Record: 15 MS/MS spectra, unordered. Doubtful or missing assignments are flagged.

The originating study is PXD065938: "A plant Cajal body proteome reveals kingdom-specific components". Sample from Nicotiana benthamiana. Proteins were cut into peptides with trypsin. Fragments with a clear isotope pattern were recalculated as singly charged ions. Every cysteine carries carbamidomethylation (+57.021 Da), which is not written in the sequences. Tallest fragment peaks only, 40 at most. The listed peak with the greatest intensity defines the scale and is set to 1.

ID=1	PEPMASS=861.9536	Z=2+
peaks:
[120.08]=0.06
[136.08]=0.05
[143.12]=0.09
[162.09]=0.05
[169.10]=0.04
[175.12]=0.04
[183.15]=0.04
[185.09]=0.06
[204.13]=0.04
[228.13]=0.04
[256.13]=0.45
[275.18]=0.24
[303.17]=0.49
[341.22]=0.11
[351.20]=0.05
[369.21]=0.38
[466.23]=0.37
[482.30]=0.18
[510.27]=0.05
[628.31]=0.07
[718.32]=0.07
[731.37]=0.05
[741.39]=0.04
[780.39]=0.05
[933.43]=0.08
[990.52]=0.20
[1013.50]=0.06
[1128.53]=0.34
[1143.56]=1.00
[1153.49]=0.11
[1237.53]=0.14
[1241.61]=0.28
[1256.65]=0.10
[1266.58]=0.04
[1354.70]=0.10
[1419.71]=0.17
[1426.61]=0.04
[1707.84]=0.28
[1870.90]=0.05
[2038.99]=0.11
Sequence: [Delta:H(2)C(2)]-TGALLLDGNTLNYFGK (90%)
Backbone bonds with an ion: 10 of 15
Fragment ions: y2 204.13, y3 351.20, y5 628.31, y6 741.39, y9 1013.50, y10 1128.53, y11 1241.61, y12 1354.70, b2 185.09, b3 256.13, b4 369.21, b5 482.30, a3 228.13, a4 341.22, imm F 120.08, imm Y 136.08

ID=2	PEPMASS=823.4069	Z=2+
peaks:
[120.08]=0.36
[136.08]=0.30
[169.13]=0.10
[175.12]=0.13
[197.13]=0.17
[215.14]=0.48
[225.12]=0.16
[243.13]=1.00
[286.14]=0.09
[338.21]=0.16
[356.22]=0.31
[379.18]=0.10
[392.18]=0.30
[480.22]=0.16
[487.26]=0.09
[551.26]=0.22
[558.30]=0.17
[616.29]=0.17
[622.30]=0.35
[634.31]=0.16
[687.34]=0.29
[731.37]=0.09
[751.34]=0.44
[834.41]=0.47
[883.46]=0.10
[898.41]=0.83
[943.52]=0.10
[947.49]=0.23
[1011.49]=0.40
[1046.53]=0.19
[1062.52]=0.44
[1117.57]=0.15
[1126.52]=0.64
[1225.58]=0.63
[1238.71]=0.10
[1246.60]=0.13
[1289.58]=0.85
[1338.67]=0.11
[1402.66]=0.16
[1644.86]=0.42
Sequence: ELIYDLFEAATGM[Oxidation]R as its M+1 isotope (90%)
Formula: C73H113N17O24S; Backbone bonds with an ion: 11 of 13
Fragment ions: y1 175.12, y3 379.18, y4 480.22, y5 551.26, y6 622.30, y7 751.34, y8 898.41, y9 1011.49, y10 1126.52, y11 1289.58, y12 1402.66, b2 243.13, b3 356.22, b5 634.31, y5-CH4SO 487.26, y6-CH4SO 558.30, y7-CH4SO 687.34, y8-CH4SO 834.41, y9-CH4SO 947.49, y10-CH4SO 1062.52, y11-CH4SO 1225.58, y12-CH4SO 1338.67, b2-H2O 225.12, b3-H2O 338.21, b5-H2O 616.29, a2 215.14, IYD internal 392.18, imm F 120.08, imm Y 136.08

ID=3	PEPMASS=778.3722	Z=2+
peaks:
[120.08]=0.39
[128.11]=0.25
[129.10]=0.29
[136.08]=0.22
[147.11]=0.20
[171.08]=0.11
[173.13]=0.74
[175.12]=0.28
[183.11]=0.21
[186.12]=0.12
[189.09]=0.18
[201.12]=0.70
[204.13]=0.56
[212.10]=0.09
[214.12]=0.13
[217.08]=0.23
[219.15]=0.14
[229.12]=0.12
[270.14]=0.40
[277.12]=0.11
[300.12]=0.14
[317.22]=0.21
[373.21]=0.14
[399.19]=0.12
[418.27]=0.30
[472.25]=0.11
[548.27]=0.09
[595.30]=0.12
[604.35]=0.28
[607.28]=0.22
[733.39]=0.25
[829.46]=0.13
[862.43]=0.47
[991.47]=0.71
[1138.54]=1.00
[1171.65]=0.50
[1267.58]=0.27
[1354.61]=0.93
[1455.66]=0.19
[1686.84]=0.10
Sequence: VTSEFEEEWTIGK as its M+1 isotope (99%)
Formula: C70H103N15O25; Backbone bonds with an ion: 12 of 12
Fragment ions: y1 147.11, y2 204.13, y3 317.22, y4 418.27, y5 604.35, y6 733.39, y7 862.43, y8 991.47, y9 1138.54, y10 1267.58, y11 1354.61, y12 1455.66, b2 201.12, y1-H2O 129.10, y2-H2O 186.12, b2-H2O 183.11, b3-H2O 270.14, b4-H2O 399.19, a2 173.13, TS-H2O internal 171.08, TS internal 189.09, SE internal 217.08, EF internal 277.12, imm F 120.08

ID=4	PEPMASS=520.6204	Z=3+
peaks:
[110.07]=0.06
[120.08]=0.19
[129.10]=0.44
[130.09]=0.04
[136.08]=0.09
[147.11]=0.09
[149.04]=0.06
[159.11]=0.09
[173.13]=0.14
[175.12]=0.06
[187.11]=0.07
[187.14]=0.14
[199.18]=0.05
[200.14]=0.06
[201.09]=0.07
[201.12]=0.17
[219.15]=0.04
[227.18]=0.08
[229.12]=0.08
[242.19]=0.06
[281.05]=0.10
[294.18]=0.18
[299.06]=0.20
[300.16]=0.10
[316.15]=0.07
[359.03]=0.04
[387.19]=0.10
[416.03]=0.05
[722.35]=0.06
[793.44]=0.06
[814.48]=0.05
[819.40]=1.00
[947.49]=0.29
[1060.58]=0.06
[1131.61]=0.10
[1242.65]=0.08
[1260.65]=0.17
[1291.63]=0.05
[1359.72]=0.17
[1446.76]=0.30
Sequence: ISVEALKPSDTFPR (99%)
Formula: C70H114N18O22; Backbone bonds with an ion: 9 of 13
Fragment ions: y1 175.12, y6 722.35, y7 819.40, y8 947.49, y9 1060.58, y10 1131.61, y11 1260.65, y12 1359.72, y13 1446.76, b2 201.12, y11-H2O 1242.65, a2 173.13, SV-CO internal 159.11, SV internal 187.11, EA internal 201.09, VE internal 229.12, LK internal 242.19, VEA internal 300.16, SVE internal 316.15, SVEA internal 387.19, imm F 120.08

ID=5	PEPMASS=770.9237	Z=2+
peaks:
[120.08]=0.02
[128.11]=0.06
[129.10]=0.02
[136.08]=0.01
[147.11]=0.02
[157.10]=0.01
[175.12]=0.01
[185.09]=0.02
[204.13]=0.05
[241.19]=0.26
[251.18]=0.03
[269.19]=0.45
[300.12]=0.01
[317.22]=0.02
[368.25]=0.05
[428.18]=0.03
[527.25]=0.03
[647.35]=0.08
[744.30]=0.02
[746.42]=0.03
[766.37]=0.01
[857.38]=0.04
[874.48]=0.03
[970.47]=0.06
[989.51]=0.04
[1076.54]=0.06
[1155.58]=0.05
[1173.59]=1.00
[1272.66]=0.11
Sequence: [Acetyl]-LLVPSDQVGCIIGK (80%)
Fragment ions: y1 147.11, y2 204.13, y3 317.22, y6 647.35, y7 746.42, y8 874.48, y9 989.51, y10 1076.54, y11 1173.59, y12 1272.66, b2 269.19, b3 368.25, y1-H2O 129.10, y11-H2O 1155.58, b2-H2O 251.18, a1 128.11, a2 241.19, VG internal 157.10, PS internal 185.09, PSD internal 300.12, PSDQ internal 428.18, PSDQV internal 527.25

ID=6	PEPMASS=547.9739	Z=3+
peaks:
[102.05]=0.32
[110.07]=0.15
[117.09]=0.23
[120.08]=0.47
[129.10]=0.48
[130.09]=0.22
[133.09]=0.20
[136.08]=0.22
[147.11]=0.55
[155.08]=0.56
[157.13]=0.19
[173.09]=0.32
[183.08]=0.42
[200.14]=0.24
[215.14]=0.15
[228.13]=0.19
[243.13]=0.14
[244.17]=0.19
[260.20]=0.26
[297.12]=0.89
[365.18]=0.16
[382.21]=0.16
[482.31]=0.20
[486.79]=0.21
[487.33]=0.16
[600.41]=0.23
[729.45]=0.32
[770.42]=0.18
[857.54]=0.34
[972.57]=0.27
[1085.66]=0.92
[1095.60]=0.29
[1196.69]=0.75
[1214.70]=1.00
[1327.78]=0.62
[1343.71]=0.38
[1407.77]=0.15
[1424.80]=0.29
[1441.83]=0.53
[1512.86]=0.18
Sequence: EANVE[Methyl]LDKELNLLK (45%)
Fragment ions: y1 147.11, y2 260.20, y4 487.33, y4++ 244.17, y5 600.41, y6 729.45, y7 857.54, y8 972.57, y8++ 486.79, y9 1085.66, y11 1327.78, y12 1441.83, y13 1512.86, y1-H2O 129.10, y1-NH3 130.09, y12-NH3 1424.80, b2-H2O 183.08, b3-H2O 297.12, a1 102.05, a2 173.09, LN-CO internal 200.14, VE[Methyl]-CO internal 215.14, LN internal 228.13, VE[Methyl] internal 243.13

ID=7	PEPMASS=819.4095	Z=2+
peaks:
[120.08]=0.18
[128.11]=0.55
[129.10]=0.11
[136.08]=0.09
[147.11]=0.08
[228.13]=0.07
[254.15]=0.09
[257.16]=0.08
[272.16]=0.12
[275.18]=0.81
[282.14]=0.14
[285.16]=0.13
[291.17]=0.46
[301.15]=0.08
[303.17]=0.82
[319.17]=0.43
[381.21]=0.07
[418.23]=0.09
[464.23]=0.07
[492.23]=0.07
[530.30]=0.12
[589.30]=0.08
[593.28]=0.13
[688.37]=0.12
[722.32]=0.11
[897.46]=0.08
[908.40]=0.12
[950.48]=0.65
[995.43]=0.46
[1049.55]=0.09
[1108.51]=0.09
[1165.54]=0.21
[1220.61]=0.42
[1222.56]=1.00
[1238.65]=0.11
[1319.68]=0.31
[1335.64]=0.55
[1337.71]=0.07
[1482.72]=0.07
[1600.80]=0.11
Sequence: [Acetyl]-LFIGGISWETSEEK (60%)
Fragment ions: y1 147.11, y4 492.23, y5 593.28, y6 722.32, y7 908.40, y8 995.43, y9 1108.51, y10 1165.54, y11 1222.56, y12 1335.64, b2 303.17, b5 530.30, y1-H2O 129.10, b2-H2O 285.16, a1 128.11, a2 275.18, IGG internal 228.13, imm F 120.08

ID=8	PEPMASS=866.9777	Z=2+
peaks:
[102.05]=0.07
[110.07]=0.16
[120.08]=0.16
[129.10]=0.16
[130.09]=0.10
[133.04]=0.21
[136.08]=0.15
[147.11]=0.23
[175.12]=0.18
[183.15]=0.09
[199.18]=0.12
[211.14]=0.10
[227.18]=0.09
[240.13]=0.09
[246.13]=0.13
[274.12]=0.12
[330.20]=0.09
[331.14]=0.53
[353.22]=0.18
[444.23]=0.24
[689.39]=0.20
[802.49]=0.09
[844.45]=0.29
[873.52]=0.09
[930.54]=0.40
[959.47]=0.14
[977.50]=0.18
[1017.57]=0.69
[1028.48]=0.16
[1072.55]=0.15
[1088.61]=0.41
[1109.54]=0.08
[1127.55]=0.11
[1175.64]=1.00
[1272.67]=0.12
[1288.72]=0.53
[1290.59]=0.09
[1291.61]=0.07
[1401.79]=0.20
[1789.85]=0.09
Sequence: AVCILSASGAISNVTLR as its M+1 isotope (99%)
Formula: C73H130N22O24S; Backbone bonds with an ion: 9 of 16
Fragment ions: y1 175.12, y6 689.39, y8 873.52, y9 930.54, y10 1017.57, y11 1088.61, y12 1175.64, y13 1288.72, b3 331.14, b4 444.23, IL-CO internal 199.18, IL internal 227.18, CI-CO internal 246.13, CI internal 274.12, imm C(cam) 133.04

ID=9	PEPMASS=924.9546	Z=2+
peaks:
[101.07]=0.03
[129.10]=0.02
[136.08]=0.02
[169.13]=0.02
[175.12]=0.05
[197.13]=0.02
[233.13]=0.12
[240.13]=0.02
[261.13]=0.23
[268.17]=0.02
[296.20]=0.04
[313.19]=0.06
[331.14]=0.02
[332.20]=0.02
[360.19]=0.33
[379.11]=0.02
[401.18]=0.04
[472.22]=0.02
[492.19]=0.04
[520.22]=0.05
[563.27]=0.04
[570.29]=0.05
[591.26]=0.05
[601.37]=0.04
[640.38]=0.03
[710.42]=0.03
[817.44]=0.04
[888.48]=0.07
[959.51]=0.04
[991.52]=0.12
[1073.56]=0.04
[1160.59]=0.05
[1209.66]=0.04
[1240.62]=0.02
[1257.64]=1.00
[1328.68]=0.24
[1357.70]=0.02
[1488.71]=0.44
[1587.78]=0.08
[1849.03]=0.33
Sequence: M[Oxidation]LVCAPSNAATDELLAR as its M+1 isotope (99%)
Formula: C76H130N22O27S2; Backbone bonds with an ion: 11 of 16
Fragment ions: y1 175.12, y5 601.37, y7 817.44, y8 888.48, y9 959.51, y10 1073.56, y11 1160.59, y12 1257.64, y13 1328.68, y14 1488.71, y15 1587.78, b2 261.13, b3 360.19, b4 520.22, b5 591.26, y12-NH3 1240.62, b2-CH4SO 197.13, b3-CH4SO 296.20, a2 233.13, a3 332.20, a5 563.27, VCA internal 331.14

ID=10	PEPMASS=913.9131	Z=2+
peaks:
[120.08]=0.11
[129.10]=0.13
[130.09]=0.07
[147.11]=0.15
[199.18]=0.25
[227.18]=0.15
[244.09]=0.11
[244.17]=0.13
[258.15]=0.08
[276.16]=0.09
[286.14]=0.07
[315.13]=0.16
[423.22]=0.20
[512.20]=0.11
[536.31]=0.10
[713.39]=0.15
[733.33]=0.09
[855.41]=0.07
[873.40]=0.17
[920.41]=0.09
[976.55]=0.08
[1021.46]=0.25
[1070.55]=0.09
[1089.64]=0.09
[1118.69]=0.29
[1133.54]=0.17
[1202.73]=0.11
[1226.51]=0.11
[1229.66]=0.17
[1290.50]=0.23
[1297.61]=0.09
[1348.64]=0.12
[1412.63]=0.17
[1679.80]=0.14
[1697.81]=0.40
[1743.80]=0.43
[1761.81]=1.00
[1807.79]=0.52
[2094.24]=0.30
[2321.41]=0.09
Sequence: IGDEDLMENQYSPTSK (80%)
Fragment ions: y1 147.11, y11 1297.61, y12 1412.63, b3 286.14, y1-H2O 129.10, y1-NH3 130.09, b5-H2O 512.20, a3 258.15

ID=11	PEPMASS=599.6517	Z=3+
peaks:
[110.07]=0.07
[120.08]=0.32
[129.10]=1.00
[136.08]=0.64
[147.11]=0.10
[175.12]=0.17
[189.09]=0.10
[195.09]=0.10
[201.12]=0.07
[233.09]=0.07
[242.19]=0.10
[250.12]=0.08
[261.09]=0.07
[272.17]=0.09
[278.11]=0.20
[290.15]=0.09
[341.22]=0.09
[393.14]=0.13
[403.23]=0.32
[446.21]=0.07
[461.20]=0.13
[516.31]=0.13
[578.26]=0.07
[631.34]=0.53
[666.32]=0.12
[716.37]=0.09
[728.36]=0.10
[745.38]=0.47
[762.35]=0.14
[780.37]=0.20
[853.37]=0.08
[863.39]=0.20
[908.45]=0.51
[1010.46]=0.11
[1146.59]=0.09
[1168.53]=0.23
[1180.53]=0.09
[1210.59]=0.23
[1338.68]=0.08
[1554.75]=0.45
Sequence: LKTDKPYGINGSM[Oxidation]SLR as its M+1 isotope (90%)
Formula: C77H130N22O25S; Backbone bonds with an ion: 6 of 15
Fragment ions: y1 175.12, y6 666.32, y7 780.37, y11 1210.59, y12 1338.68, y14 1554.75, b2 242.19, y7-CH4SO 716.37, y11-CH4SO 1146.59, imm Y 136.08

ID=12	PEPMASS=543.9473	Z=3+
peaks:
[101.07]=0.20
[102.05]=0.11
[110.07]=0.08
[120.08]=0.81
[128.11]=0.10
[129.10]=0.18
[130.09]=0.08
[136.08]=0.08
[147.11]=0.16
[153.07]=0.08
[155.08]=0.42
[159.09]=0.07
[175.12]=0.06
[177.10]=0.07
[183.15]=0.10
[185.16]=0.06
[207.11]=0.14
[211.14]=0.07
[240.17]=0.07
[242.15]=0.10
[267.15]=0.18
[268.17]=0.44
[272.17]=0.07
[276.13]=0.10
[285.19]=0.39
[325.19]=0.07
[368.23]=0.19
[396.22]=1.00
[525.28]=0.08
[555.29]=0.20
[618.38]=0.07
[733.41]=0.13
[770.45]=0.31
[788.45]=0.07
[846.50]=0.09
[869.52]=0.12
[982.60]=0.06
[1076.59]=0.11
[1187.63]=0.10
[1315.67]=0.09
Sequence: FFEQTELDTELKK as its M+2 isotope (90%)
Formula: C74H114N16O25; Backbone bonds with an ion: 5 of 12
Fragment ions: y1 147.11, y5 618.38, y6 733.41, y7 846.50, y9 1076.59, y1-H2O 129.10, y1-NH3 130.09, y10-NH3 1187.63, y11-H2O 1315.67, a2 267.15, imm Q 101.07, imm E 102.05, imm F 120.08

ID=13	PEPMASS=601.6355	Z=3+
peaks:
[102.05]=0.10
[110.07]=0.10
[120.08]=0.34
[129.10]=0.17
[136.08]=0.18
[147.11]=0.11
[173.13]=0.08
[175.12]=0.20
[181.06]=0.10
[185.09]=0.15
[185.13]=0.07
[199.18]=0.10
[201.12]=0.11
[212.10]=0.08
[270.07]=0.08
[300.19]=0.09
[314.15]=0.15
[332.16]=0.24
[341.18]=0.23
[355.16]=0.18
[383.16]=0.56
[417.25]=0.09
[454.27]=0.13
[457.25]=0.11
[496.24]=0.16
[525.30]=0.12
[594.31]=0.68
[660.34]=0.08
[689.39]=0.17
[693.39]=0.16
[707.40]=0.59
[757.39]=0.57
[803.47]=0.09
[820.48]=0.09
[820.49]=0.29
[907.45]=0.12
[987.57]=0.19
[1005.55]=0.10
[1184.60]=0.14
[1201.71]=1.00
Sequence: [Delta:H(2)C(2)]-VSAGLAENQSLSEAWSK (40%)
Fragment ions: y1 147.11, y8 907.45, b4 341.18, b5 454.27, b6 525.30, y1-H2O 129.10, a2 185.13, imm E 102.05

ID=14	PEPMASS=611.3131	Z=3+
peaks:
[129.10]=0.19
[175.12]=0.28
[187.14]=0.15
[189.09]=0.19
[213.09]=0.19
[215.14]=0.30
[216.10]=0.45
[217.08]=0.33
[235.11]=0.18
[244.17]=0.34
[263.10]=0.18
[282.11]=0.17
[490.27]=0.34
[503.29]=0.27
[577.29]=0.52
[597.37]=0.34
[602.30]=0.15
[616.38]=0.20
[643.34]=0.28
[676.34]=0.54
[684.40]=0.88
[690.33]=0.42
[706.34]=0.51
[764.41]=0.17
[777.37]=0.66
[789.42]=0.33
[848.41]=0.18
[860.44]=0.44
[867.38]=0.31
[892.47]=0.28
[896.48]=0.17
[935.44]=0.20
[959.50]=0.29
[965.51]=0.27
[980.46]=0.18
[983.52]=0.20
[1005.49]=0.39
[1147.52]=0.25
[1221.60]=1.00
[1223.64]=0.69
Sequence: RVVEISPDSAAESSIDR as its M+1 isotope (99%)
Formula: C75H127N23O30; Backbone bonds with an ion: 8 of 16
Fragment ions: y1 175.12, y5 577.29, y6 706.34, y7 777.37, y8 848.41, y9 935.44, y11 1147.52, b5 597.37, b6 684.40, b8 896.48, b9 983.52, b9-H2O 965.51

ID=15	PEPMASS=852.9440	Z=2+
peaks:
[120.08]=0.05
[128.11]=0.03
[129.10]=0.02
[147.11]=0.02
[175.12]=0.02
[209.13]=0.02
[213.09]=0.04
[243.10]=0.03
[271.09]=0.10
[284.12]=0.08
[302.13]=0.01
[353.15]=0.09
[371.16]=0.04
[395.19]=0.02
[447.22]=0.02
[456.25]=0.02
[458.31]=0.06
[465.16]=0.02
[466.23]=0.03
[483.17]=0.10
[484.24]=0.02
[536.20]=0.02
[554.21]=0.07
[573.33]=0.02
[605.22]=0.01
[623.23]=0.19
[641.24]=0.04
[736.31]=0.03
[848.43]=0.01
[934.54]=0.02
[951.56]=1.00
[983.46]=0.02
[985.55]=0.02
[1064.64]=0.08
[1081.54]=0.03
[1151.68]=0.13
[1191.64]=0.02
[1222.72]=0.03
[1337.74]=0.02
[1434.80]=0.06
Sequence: [Delta:H(2)C(2)]-EDPDASLPPAIDGLLR (85%)
Backbone bonds with an ion: 9 of 15
Fragment ions: y1 175.12, y4 458.31, y5 573.33, y9 951.56, y10 1064.64, y11 1151.68, y12 1222.72, y13 1337.74, y14 1434.80, b2 271.09, b4 483.17, b5 554.21, b6 641.24, y9-NH3 934.54, b4-H2O 465.16, b5-H2O 536.20, b6-H2O 623.23, b7-H2O 736.31, a2 243.10, DP internal 213.09, PDA internal 284.12, PDAS internal 371.16, PDASL internal 484.24